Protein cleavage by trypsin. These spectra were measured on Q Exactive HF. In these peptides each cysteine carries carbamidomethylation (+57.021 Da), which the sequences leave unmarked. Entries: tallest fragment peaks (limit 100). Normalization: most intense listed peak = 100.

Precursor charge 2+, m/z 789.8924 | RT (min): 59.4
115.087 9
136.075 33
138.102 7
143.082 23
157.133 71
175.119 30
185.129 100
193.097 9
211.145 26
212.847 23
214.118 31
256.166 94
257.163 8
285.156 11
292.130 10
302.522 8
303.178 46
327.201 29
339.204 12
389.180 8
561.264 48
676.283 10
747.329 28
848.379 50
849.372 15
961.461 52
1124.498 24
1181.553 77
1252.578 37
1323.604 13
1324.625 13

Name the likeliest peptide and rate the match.
ALAAAGYLTADEEQR
Conf.: 99%
Runners-up: none

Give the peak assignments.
{"185.129": "b2", "256.166": "b3", "1181.553": "y10", "157.133": "a2", "961.461": "y8", "848.379": "y7", "561.264": "y4", "303.178": "y2", "1252.578": "y11", "136.075": "Imm-Y", "214.118": "internal AAA", "175.119": "y1", "327.201": "b4", "747.329": "y6", "143.082": "internal AA", "1323.604": "y12", "292.130": "internal AGY", "676.283": "y5", "115.087": "internal AA-CO"}

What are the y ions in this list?
y1, y2, y4, y5, y6, y7, y8, y10, y11 and y12.

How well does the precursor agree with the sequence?
The theoretical m/z is 789.8916, which gives an error of +1.1 ppm.

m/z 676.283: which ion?
m/z 676.283 = y5; the last 5 residues (DEEQR), charge 1+.